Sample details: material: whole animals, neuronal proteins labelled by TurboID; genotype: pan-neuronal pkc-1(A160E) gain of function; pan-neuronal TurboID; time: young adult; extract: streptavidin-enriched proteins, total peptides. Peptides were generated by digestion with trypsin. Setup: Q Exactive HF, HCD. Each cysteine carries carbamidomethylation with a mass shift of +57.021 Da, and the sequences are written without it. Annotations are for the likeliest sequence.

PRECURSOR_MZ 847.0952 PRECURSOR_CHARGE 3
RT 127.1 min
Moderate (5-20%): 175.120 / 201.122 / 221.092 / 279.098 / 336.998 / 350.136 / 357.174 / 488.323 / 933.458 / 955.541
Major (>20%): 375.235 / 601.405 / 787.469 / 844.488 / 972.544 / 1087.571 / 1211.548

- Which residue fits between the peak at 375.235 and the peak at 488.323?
  The interval measures 113.088 and matches leucine or isoleucine (L/I), residue mass 113.084.

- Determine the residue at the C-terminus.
  R = arginine.

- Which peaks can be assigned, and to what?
  y1+ 175.120 | int LS 201.122 | b2+ 221.092 | int YD 279.098 | b3+ 350.136 | int DLQ 357.174 | y3+ 375.235 | y4+ 488.323 | y5+ 601.405 | y7+ 787.469 | y8+ 844.488 | b9+ 933.458 | y9+ 972.544 | y10+ 1087.571 | b11+ 1211.548

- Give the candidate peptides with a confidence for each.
  1. YGEEGGKLVYDLQDQGGELLSLR: high

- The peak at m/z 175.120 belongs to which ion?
  The ion y1+ accounts for m/z 175.120: the last residue (R), charge 1+.

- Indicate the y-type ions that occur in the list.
  y1, y3, y4, y5, y7, y8, y9 and y10.